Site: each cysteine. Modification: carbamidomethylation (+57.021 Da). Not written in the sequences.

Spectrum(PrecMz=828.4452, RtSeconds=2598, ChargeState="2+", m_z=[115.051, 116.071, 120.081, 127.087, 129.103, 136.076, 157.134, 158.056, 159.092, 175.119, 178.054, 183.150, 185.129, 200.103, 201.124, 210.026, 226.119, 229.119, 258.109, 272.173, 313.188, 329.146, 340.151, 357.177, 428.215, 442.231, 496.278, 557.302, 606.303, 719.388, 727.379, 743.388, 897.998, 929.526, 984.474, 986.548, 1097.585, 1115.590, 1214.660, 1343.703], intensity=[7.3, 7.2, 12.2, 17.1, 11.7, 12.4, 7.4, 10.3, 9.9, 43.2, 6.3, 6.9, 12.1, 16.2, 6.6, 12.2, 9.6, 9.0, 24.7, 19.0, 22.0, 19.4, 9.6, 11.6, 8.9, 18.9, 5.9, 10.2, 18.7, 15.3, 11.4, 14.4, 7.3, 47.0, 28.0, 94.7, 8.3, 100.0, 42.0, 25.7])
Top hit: IAQEVEGPIICSLAR
Probability correct: 0.99
Calculated monoisotopic mass: 1654.8712 Da
Share of listed intensity explained: 72%
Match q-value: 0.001
From protein: 2-isopropylmalate synthase (leuA, A0A0S4KRW5)
Residues: 61-75
Stretches of unproven order: I1-A2, P8-I9, C11-A14
Peak labels: 1115.590 y10, 986.548 y9, 929.526 y8, 175.119 y1, 1214.660 y11, 1343.703 y12, 258.109 internal QE, 313.188 b3, 329.146 internal AQE, 442.231 b4, 606.303 y5, 200.103 internal AQ, 719.388 y6, 185.129 b2, 357.177 internal QEV, 727.379 y13-H2O^2, 229.119 internal EV, 428.215 internal AQEV, 1097.585 y10-H2O, 157.134 a2, 201.124 internal SL

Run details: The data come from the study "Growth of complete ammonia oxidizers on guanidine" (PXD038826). The sample comes from Candidatus Nitrospira inopinata. Digestion was done with trypsin. Data were collected with HCD fragmentation on Q Exactive HF.